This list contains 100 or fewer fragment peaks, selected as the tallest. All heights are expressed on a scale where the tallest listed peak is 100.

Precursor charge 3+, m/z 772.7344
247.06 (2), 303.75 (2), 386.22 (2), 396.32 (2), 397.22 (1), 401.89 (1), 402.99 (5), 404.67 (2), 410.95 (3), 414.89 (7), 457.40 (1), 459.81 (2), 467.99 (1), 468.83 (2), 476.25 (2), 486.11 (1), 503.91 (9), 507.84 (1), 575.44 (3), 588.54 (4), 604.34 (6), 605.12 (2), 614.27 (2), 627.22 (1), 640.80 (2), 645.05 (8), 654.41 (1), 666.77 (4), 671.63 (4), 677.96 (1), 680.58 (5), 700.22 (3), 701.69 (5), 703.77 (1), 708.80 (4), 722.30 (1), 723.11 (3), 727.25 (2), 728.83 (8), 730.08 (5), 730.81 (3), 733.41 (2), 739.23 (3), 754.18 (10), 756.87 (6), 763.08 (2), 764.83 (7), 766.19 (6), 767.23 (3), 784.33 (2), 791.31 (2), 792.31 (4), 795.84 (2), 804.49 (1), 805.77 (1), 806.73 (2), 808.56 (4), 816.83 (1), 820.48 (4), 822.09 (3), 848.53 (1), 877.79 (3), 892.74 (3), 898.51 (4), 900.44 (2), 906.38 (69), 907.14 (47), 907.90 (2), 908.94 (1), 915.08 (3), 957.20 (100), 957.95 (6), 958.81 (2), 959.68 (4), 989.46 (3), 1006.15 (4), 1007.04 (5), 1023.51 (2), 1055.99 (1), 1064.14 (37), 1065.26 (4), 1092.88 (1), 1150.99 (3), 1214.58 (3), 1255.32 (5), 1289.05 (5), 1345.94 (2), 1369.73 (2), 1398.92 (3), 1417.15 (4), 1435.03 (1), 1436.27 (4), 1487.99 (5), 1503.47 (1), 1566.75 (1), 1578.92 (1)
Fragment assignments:
y11^2	645.05
y13^2 +GA	708.80
y15^2 +AQ	808.56
y17^2 +PV	906.38
y18^2 +T	957.20
y20^2 +DV	1064.14
b4	402.99
b5 +T	503.91
b7 +PV	700.22
b8-NH3	754.18
ID: GMDVTPVAQGAPTPETEFVLKK as its M+1 isotope [80%]
Precursor neutral mass: 2315.181 Da (M+1 peak)

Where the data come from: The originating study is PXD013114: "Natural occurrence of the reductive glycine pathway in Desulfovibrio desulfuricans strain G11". Sample source (organism): Desulfovibrio falkowii. Tests whether Desulfovibrio desulfuricans strain G11 fixes CO2 through the reductive glycine pathway. Label-free proteomes of cells grown autotrophically (H2/CO2/sulphate) were compared with cells grown heterotrophically with added acetate (acetate/H2/CO2/sulphate), in biological replicates; only two heterotrophic runs are in this set. Cleavage enzyme: trypsin. Data were collected with CID fragmentation on LTQ Orbitrap. Low-resolution MS/MS; allow 0.5 m/z on fragment masses.